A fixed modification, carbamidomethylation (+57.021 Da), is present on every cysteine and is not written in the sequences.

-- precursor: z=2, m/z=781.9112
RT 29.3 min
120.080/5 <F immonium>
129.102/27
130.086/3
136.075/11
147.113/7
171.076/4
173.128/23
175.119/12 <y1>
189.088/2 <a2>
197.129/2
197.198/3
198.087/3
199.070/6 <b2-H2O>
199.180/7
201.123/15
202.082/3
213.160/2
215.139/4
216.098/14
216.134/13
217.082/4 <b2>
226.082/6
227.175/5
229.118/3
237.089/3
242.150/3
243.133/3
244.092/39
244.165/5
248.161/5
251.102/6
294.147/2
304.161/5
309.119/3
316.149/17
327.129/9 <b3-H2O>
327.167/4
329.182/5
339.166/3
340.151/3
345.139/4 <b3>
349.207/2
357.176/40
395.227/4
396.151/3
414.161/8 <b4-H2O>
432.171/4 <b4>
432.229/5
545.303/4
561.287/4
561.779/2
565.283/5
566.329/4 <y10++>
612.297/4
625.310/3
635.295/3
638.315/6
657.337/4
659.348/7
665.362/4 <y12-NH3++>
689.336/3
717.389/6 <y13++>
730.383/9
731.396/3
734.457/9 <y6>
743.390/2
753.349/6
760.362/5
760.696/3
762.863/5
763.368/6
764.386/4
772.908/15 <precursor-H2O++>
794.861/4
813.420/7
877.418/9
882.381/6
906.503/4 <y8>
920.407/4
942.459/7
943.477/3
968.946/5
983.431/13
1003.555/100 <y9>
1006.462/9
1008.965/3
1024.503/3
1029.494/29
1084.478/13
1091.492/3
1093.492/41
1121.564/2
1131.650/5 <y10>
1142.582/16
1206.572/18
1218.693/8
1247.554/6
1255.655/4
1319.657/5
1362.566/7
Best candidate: ESQSKPGDFVLTVR
Estimated confidence: 99%
Theoretical neutral mass: 1561.8100 Da; Error: -1.4 ppm; Matched intensity: 24%; Bonds covered: 8 of 13; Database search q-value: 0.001; Protein: protein-tyrosine-phosphatase (PTPN11, A0A2B4SC62); Protein positions: 139-152; Observed mass: 1561.808 Da; Residues the ladder does not order: G7-D8, F9-V13
Likely interfering peptide: NELLSEM(ox)ANLQER (2+), giving 244.092 -> b2, 304.161 -> y2, 357.176 -> b3, 545.303 -> y4, 659.348 -> y5, 730.383 -> y6, 877.418 -> y7, 1006.462 -> y8, 1093.492 -> y9, 1206.572 -> y10, 1319.657 -> y11

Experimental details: The sample is from Stylophora pistillata. Conditions of this sample: material: whole body tissue; treatment: seawater pCO2 ~940 ppm; time: 62 days; medium: seawater at 28 C; method: Q Exactive HF, label-free. The protein sample was treated with trypsin for digestion. Fragmented using HCD.